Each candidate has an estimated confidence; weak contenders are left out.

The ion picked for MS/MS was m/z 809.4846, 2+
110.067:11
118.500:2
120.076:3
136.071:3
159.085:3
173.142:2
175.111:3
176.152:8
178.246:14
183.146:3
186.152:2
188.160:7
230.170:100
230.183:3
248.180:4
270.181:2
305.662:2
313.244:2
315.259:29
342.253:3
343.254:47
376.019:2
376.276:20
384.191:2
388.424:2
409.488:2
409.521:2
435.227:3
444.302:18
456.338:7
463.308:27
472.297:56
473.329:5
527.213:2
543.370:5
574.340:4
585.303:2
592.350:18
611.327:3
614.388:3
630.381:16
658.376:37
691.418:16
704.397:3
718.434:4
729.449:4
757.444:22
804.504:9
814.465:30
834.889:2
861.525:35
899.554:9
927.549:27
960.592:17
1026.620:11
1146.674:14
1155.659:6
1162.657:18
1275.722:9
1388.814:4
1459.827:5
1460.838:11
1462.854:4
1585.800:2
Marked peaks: y1 +K[TMT6plex] at 376.276; y2 +S at 463.308; y3 +E at 592.350; y4 +V at 691.418; y5 +L at 804.504; y6 +G at 861.525; y7 +V at 960.592; y8 +W at 1146.674; y9 +E at 1275.722; b1 +[TMT6plex]-L at 343.254; b2 +E at 472.297; b3 +W at 658.376; b4 +V at 757.444; b5 +G at 814.465; b6 +L at 927.549; b7 +V at 1026.620; b8 +E at 1155.659; y3-H2O at 574.340; a1 at 315.259; a2 at 444.302; a3 at 630.381; a4 at 729.449; a6 at 899.554; int VGL at 270.181; cleaved tag at 230.170
Shortlist: {"[TMT6plex]-LEWVGLVESK[TMT6plex]": "99%"}
PTMs: a TMT 6/10/11-plex tag on the N-terminus and a TMT 6/10/11-plex tag on K10
Calculated mass: 1616.9543 Da
Mass error: +0.2 ppm
Intensity explained: 78%
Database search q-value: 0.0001
Residues the ladder does not order: none

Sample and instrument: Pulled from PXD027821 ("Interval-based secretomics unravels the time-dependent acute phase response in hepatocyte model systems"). Origin (species): Homo sapiens. Recorded for this sample: material: secretome (cell culture supernatant). Proteolytic enzyme: trypsin. The data come from Q Exactive.